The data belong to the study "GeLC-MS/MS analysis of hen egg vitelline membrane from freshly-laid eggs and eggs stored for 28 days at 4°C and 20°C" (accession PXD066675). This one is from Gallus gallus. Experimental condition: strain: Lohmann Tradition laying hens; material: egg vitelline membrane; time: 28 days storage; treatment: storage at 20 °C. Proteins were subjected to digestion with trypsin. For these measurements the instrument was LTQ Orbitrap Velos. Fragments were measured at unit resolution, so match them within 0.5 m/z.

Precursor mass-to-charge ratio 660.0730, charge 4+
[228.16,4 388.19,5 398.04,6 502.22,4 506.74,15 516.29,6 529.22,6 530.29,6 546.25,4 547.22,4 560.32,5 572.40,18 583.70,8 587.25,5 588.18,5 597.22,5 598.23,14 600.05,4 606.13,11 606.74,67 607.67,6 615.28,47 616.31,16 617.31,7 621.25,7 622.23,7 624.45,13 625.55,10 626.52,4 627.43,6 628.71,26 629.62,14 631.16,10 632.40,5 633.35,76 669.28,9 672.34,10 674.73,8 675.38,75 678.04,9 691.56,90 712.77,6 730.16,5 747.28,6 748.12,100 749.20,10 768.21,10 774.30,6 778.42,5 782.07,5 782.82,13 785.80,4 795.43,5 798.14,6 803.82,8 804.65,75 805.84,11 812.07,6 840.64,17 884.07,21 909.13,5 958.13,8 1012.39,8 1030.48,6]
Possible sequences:
* NLC[Carbamidomethyl]NIPC[Carbamidomethyl]SALLSSDITASVN[Deamidated]C[Carbamidomethyl]AKK, probable
Calculated mass: 2636.2608 Da; Precursor mass error: +0.8 ppm; Protein match: Lysozyme C (LYZ, P00698); Location: 92-115
Ion assignments:
621.25: y_5
691.56: y_13²⁺
748.12: y_14²⁺ +L
804.65: y_15²⁺ +L
675.38: y_19³⁺
228.16: b_2 +NL
388.19: b_3 +C[Carbamidomethyl]
502.22: b_4 +N
615.28: b_5 +I
1030.48: b_9
572.40: b_10²⁺ +L
672.34: b_12²⁺ +LS
597.22: b_5-H2O
598.23: b_5-NH3
1012.39: b_9-H2O or y_19²⁺
616.31: b_5 M+1